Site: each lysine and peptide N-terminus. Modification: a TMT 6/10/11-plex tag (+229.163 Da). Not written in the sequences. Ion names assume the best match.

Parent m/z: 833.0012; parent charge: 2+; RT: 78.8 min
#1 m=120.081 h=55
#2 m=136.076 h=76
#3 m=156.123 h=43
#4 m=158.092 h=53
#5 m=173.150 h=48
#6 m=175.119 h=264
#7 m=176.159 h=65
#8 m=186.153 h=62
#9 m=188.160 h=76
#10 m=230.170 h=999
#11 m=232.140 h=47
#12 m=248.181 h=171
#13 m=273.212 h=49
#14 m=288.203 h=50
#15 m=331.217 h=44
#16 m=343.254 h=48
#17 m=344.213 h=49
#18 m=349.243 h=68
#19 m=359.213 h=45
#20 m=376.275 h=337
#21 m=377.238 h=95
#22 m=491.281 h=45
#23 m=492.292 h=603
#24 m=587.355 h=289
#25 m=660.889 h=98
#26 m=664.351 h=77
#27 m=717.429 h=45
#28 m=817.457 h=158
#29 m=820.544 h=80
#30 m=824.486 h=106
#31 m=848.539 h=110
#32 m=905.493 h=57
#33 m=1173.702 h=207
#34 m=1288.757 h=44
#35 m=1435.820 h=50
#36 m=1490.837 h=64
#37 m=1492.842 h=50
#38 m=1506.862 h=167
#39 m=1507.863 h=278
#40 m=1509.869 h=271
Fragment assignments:
mz,ion
120.081,immonium F
158.092,y1-NH3
175.119,y1
230.170,tag ion
232.140,y2
349.243,a1
377.238,b1
491.281,b2
492.292,y4
587.355,b6^2+
660.889,b7^2+
717.429,b8^2+
817.457,y7
820.544,a3
824.486,precursor-NH3^2+
848.539,b3
1173.702,b6
1288.757,y9
Top hit: FNKPIDFIGR
Confidence in the match: 0.99
Alternative assignments: -
PTMs: only the fixed ones
Molecular formula: C73[13C]8H127N17[15N]2O18
Calculated mass: 1663.9816 Da
Bonds covered: 7 of 9
Protein: RE39339p (Pdpr, Q8MQN6)
Residues: 778-787
Organism: Drosophila melanogaster

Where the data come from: Derived from Drosophila melanogaster. Sample details: run type: fraction series; strain: w1118; material: thorax (skeletal muscle), male; mixed conditions: age 1 week and 8 weeks; fraction: 14. Digest: trypsin. Fragmentation by HCD; spectra measured on Orbitrap Fusion.